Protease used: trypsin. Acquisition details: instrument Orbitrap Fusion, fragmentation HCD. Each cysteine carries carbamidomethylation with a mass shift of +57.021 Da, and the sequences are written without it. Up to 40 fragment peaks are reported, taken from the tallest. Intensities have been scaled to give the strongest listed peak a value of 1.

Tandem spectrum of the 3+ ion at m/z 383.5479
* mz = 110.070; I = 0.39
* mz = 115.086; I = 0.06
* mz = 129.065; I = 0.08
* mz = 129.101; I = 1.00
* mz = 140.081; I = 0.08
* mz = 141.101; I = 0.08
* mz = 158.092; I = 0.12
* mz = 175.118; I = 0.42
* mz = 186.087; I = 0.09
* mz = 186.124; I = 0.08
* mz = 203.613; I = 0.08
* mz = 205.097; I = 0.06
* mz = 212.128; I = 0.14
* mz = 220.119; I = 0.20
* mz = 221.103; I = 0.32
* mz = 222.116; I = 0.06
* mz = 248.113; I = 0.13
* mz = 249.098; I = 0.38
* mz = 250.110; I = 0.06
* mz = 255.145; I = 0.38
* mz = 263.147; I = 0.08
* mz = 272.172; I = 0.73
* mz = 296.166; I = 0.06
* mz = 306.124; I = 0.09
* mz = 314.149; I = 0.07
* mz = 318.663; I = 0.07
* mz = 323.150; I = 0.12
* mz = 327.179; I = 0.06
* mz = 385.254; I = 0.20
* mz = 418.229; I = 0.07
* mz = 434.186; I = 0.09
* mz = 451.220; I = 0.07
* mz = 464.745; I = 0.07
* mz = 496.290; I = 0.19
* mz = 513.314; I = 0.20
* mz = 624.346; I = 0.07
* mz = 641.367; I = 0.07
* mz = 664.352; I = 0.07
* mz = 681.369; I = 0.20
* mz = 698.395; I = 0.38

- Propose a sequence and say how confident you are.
  GKQHGQQLPR (0.99)

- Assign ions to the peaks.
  {"272.172": "y2", "175.118": "y1", "110.070": "immonium H", "255.145": "y2-NH3", "698.395": "y6", "385.254": "y3", "681.369": "y6-NH3", "513.314": "y4", "496.290": "y4-NH3", "158.092": "y1-NH3", "186.087": "internal GQ", "186.124": "b2", "624.346": "y5-NH3", "418.229": "y7++", "318.663": "b6++", "641.367": "y5", "296.166": "b3-H2O"}

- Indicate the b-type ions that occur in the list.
  b2 and b6.

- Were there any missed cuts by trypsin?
  1 altogether: after K2.